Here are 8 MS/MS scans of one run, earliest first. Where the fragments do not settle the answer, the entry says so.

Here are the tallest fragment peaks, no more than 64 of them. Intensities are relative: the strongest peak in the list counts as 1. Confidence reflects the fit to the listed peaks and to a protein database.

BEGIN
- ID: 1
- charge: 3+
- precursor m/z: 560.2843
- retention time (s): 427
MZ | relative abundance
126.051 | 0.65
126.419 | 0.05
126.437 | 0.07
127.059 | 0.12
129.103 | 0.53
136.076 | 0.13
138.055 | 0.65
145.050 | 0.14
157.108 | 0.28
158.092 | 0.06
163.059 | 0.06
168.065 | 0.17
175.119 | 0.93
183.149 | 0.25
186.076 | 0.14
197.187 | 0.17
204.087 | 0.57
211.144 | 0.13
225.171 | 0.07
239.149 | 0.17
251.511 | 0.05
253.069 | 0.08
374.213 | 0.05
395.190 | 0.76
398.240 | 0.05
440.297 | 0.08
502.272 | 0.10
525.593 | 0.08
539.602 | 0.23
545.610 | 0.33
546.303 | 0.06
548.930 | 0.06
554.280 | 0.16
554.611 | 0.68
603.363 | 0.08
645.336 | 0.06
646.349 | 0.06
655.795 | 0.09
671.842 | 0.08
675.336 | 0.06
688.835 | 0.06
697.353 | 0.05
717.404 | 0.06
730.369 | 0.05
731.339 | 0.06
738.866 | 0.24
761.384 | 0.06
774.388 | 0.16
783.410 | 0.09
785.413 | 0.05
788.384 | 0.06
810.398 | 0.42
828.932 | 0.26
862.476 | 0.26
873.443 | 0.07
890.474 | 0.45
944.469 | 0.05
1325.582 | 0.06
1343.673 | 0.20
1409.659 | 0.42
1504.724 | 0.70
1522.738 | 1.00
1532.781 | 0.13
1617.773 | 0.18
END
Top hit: unknown

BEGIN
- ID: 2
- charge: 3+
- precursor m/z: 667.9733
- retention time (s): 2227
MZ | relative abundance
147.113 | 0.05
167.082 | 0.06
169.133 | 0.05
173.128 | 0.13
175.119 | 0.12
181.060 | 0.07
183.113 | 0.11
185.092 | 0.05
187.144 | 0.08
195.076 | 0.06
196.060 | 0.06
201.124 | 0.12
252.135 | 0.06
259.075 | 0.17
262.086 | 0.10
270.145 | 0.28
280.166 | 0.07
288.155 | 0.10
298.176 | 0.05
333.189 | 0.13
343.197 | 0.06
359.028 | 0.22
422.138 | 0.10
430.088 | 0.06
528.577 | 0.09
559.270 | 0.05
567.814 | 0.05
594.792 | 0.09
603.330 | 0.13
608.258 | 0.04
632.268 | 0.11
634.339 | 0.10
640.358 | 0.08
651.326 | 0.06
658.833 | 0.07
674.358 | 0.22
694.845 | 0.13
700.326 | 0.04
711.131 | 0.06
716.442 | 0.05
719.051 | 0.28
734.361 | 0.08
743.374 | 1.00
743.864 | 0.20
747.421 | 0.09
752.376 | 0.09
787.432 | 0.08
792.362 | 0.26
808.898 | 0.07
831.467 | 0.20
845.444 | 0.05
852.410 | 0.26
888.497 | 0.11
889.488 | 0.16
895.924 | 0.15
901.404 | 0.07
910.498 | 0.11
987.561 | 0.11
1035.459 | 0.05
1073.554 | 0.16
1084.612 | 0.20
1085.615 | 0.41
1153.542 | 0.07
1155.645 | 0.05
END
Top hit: LSSMPSLAGSGSRGS[+79.9663]VDSAR - 35%; else LSSMPSLAGS[+79.9663]GSRGSVDSAR - 30%; else LSSMPSLAGSGS[+79.9663]RGSVDSAR - 25%
The peaks do not settle the modification site.
Protein: GRIP domain-containing protein (SMACR_06837, A0A8S8ZL06)
Interpreted peaks (best match): 175.119 y1 | 333.189 y3 | 608.258 y12²⁺ | 700.326 y14²⁺ | 792.362 y16²⁺ | 901.404 y18²⁺ | 201.124 b2 | 288.155 b3 | 559.270 y12-H3PO4²⁺ | 594.792 y13-H3PO4²⁺ | 651.326 y14-H3PO4²⁺ | 694.845 y15-H3PO4²⁺ | 743.374 y16-H3PO4²⁺ | 808.898 y17-H3PO4²⁺ | 852.410 y18-H3PO4²⁺ | 895.924 y19-H3PO4²⁺ | 183.113 b2-H2O | 270.145 b3-H2O | 173.128 a2 | 280.166 internal PSL-H2O | 298.176 internal PSL

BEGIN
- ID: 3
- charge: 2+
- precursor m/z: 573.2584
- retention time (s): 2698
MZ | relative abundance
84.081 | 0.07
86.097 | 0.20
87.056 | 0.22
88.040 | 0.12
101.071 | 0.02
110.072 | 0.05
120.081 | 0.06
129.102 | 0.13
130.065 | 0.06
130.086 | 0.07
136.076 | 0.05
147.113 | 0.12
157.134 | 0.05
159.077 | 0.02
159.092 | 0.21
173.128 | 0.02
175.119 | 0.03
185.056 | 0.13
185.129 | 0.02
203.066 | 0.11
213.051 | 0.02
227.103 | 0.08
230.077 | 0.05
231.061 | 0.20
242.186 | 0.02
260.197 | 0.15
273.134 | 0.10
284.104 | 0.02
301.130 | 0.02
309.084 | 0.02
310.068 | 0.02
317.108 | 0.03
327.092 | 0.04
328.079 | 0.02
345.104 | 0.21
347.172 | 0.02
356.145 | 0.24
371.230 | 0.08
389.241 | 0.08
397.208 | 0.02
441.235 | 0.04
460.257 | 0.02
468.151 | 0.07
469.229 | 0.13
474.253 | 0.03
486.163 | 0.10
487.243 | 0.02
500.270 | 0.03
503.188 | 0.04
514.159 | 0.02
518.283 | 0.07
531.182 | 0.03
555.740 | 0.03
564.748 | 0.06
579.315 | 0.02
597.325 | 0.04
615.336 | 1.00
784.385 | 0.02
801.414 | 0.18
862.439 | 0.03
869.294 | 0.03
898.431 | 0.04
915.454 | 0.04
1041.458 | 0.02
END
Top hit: DN[+0.9840]NWPEELK - 95%
Bonds covered: 7 of 8
Protein: Aconitate hydratase, mitochondrial (SMACR_03518, A0A8S9A201)
Interpreted peaks: 147.113 y1 | 260.197 y2 | 389.241 y3 | 518.283 y4 | 615.336 y5 | 801.414 y6 | 915.454 y7 | 231.061 b2 | 345.104 b3 | 531.182 b4 | 129.102 y1-H2O | 130.086 y1-NH3 | 242.186 y2-H2O | 371.230 y3-H2O | 500.270 y4-H2O | 597.325 y5-H2O | 784.385 y6-NH3 | 898.431 y7-NH3 | 213.051 b2-H2O | 327.092 b3-H2O | 328.079 b3-NH3 | 514.159 b4-NH3 | 869.294 b7-NH3 | 88.040 a1 | 203.066 a2 | 317.108 a3 | 503.188 a4 | 564.748 prec-NH3²⁺ | 227.103 internal PE | 230.077 internal N[+0.9840]N | 273.134 internal NW-CO | 301.130 internal NW | 356.145 internal PEE | 469.229 internal PEEL | 84.081 immonium K-NH3 | 86.097 immonium L/I | 87.056 immonium N | 159.092 immonium W

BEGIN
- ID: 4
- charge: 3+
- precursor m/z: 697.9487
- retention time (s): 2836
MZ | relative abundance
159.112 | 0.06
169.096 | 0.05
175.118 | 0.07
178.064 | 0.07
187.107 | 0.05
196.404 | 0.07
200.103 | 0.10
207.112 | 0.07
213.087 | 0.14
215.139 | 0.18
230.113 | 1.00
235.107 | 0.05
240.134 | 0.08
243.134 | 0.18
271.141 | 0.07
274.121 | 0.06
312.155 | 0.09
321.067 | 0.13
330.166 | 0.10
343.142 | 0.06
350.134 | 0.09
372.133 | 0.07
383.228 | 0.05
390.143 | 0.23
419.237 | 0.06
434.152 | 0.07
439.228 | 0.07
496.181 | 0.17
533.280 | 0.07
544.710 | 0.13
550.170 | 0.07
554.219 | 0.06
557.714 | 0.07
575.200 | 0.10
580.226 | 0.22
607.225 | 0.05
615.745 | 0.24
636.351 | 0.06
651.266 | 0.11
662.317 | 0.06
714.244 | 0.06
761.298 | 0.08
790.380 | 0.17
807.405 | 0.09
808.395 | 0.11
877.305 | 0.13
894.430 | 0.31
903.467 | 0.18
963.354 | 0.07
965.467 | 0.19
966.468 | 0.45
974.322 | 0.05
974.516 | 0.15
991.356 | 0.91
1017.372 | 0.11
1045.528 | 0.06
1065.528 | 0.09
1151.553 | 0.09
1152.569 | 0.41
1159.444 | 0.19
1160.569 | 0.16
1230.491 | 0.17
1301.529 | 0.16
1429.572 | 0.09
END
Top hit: DDSVHC[+57.0215]YNPAAAQIC[+57.0215]C[+57.0215]PN - 99%
Bonds covered: 12 of 17
Protein: Prp 4 CRoW domain-containing protein (SMACR_01663, A0A8S9A4M7)
Specificity: one end was not made by the enzyme
Interpreted peaks: 230.113 y2 | 390.143 y3 | 550.170 y4 | 554.219 b5 | 714.244 b6 | 877.305 b7 | 991.356 b8 | 496.181 b8²⁺ | 544.710 b9²⁺ | 1159.444 b10 | 580.226 b10²⁺ | 1230.491 b11 | 615.745 b11²⁺ | 1301.529 b12 | 651.266 b12²⁺ | 1429.572 b13 | 213.087 y2-NH3 | 372.133 y3-H2O | 974.322 b8-NH3 | 607.225 b11-NH3²⁺ | 963.354 a8 | 159.112 internal SV-CO | 169.096 internal PA | 187.107 internal SV | 200.103 internal AQ | 240.134 internal PAA | 271.141 internal AAQ | 274.121 internal IC[+57.0215] | 321.067 internal C[+57.0215]C[+57.0215] | 434.152 internal IC[+57.0215]C[+57.0215] | 439.228 internal PAAAQ | 575.200 internal HC[+57.0215]YN

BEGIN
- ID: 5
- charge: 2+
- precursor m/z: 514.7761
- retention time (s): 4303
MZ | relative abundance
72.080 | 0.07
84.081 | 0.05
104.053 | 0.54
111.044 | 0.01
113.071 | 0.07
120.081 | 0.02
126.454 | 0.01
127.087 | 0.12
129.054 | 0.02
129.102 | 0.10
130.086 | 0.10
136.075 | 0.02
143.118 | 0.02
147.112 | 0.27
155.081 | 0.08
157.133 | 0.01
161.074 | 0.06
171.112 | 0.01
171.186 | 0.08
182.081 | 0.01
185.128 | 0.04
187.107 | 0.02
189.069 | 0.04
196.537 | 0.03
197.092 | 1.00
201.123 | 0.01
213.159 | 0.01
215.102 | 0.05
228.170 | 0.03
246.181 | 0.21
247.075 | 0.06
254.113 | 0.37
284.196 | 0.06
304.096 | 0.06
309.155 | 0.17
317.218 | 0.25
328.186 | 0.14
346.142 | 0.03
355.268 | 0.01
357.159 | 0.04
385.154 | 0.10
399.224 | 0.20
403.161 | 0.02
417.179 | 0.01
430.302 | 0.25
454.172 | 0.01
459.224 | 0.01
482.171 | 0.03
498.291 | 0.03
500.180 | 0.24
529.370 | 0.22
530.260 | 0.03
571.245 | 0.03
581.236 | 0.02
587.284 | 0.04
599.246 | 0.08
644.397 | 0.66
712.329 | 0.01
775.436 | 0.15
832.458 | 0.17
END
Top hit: VN[-17.0265]GMDVLAVK - 75%; else something unlisted - 25%
Interpreted peaks: 147.112 y1 | 246.181 y2 | 317.218 y3 | 430.302 y4 | 529.370 y5 | 644.397 y6 | 775.436 y7 | 832.458 y8 | 197.092 b2 | 254.113 b3 | 385.154 b4 | 500.180 b5 | 599.246 b6 | 712.329 b7 | 129.102 y1-H2O | 130.086 y1-NH3 | 228.170 y2-H2O | 482.171 b5-H2O | 581.236 b6-H2O | 357.159 a4 | 143.118 internal AV-CO | 157.133 internal LA-CO | 161.074 internal GM-CO | 171.112 internal AV | 185.128 internal LA | 187.107 internal DV-CO | 189.069 internal GM | 213.159 internal VL | 215.102 internal DV | 247.075 internal MD | 284.196 internal VLA | 304.096 internal GMD | 328.186 internal DVL | 346.142 internal MDV | 399.224 internal DVLA | 403.161 internal GMDV | 459.224 internal MDVL | 72.080 immonium V | 84.081 immonium K-NH3 | 104.053 immonium M

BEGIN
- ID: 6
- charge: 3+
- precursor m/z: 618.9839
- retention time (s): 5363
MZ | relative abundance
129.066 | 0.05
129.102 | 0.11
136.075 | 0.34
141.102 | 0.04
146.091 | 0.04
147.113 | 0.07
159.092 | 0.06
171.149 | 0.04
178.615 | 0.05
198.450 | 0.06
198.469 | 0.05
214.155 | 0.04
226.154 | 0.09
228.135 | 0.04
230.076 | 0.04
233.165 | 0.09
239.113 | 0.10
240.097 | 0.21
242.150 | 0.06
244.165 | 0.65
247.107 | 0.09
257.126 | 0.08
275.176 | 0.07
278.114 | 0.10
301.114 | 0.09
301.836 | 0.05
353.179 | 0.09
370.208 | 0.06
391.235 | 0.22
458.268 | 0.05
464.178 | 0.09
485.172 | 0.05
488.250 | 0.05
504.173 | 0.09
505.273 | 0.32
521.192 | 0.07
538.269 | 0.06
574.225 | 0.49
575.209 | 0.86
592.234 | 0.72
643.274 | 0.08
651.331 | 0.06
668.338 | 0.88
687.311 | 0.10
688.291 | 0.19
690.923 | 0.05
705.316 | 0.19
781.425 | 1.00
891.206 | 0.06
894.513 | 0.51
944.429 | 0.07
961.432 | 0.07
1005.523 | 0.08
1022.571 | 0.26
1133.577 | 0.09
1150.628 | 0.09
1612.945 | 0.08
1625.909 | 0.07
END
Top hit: QYN[+0.9840]NAIQQLLYNFPK - 55%; else QYNN[+0.9840]AIQQLLYNFPK - 40%
The peaks do not settle the modification site.
Protein: Ubiquitin-activating enzyme E1 1 (SMACR_01774, A0A8S9A3E3)
Interpreted peaks (best match): 147.113 y1 | 244.165 y2 | 391.235 y3 | 505.273 y4 | 668.338 y5 | 781.425 y6 | 894.513 y7 | 1022.571 y8 | 1150.628 y9 | 521.192 b4 | 592.234 b5 | 705.316 b6 | 961.432 b8 | 129.102 y1-H2O | 226.154 y2-H2O | 488.250 y4-NH3 | 1005.523 y8-NH3 | 1133.577 y9-NH3 | 504.173 b4-NH3 | 574.225 b5-H2O | 575.209 b5-NH3 | 687.311 b6-H2O | 688.291 b6-NH3 | 944.429 b8-NH3 | 214.155 internal IQ-CO | 230.076 internal N[+0.9840]N | 242.150 internal IQ | 257.126 internal QQ | 278.114 internal YN | 301.114 internal N[+0.9840]NA | 370.208 internal IQQ | 464.178 internal YN[+0.9840]NA | 538.269 internal LYNF | 136.075 immonium Y

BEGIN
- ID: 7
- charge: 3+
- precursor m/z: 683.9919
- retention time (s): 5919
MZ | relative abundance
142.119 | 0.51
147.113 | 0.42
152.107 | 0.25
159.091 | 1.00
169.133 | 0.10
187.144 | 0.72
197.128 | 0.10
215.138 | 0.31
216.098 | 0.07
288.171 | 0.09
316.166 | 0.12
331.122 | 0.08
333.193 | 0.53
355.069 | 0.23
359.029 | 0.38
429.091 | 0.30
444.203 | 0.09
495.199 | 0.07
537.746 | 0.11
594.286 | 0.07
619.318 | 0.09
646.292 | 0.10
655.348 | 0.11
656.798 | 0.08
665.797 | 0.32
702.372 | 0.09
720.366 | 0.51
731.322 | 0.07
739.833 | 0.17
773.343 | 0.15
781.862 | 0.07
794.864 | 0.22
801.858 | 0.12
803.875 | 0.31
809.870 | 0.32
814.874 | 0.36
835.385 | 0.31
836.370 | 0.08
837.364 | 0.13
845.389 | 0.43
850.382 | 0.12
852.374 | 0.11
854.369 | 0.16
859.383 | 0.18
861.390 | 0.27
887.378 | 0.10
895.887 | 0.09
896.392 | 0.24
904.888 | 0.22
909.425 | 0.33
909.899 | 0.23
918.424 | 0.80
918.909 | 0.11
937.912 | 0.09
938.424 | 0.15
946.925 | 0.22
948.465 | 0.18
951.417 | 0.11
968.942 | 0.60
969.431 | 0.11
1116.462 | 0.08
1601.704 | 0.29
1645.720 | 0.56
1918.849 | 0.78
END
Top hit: no reliable match

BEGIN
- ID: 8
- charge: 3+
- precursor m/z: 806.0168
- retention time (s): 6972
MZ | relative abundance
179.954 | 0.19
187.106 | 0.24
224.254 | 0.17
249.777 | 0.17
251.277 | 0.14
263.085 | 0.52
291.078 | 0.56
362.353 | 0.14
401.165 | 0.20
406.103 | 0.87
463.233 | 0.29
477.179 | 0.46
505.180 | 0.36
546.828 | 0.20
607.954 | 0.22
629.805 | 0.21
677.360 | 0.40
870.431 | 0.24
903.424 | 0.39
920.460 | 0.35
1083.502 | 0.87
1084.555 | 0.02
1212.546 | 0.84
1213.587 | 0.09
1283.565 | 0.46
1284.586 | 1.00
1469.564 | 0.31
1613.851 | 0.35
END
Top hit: C[+39.9949]FDVDGIDDLAEYQDTLNAMK - 40%; else something unlisted - 60%
Interpreted peaks: 463.233 y4 | 677.360 y6 | 920.460 y8 | 1083.502 y9 | 1212.546 y10 | 1283.565 y11 | 291.078 b2 | 406.103 b3 | 505.180 b4 | 903.424 y8-NH3 | 263.085 a2 | 477.179 a4 | 401.165 internal DGID

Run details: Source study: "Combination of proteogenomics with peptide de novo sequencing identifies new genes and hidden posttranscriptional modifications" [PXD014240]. Source species: Sordaria macrospora. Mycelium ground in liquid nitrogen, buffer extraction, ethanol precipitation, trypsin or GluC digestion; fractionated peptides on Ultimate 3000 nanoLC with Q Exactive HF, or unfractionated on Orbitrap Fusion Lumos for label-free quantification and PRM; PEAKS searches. Sample details: strain: R19027 (wild type); genotype: wild type; genome: PRJNA391581; material: mycelium; time: 7 days; medium: BMM liquid medium; method: trypsin digestion, pH 8. The proteins were cleaved with trypsin.